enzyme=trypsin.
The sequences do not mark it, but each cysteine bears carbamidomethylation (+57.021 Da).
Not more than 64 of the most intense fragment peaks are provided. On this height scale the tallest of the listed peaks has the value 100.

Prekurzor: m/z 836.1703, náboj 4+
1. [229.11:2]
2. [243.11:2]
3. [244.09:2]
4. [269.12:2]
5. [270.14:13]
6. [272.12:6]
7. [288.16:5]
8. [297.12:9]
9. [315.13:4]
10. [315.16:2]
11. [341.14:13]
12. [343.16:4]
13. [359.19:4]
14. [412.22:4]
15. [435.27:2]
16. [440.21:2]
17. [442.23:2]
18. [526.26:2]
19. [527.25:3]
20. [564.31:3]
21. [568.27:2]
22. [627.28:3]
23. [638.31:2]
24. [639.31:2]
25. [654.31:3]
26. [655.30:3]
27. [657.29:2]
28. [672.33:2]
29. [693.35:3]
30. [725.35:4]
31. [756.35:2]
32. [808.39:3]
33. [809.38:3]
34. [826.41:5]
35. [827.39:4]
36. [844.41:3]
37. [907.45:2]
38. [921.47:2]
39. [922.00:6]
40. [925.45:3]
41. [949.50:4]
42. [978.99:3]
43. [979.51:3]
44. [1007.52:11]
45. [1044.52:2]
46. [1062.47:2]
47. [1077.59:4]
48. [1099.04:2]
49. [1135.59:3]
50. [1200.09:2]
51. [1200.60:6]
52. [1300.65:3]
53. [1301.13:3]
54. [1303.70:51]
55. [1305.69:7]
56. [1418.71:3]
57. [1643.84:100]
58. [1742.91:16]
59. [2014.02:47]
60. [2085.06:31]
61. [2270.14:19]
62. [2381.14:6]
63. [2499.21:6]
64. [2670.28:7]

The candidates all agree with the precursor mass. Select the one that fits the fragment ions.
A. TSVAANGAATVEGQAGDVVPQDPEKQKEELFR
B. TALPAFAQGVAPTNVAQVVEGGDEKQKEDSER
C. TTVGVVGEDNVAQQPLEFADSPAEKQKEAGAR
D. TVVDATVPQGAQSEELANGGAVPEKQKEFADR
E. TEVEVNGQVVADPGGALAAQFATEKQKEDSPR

The answer is A.

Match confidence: very high, 99%
Matched peaks:
mz,ion
243.11,ANG internal
244.09,QD internal
270.14,b3-H2O
272.12,GDV internal
288.16,b3
297.12,EGQ-H2O internal
315.13,EGQ internal
341.14,PQD internal
343.16,AGDV internal
359.19,b4
412.22,b5-H2O
435.27,y3
440.21,VPQD internal
526.26,b6-H2O
527.25,b6-NH3
564.31,y4
654.31,b8-H2O
655.30,b8-NH3
672.33,b8
693.35,y5
725.35,b9-H2O
826.41,b10-H2O
827.39,b10-NH3
844.41,b10
949.50,y7
978.99,y16²⁺
1007.52,y17²⁺
1077.59,y8
1135.59,y20²⁺
1200.09,y21²⁺
1303.70,y10
1418.71,y11
1643.84,y13
1742.91,y14
2014.02,y17
2085.06,y18
2270.14,y20
2381.14,y21-H2O
2670.28,y24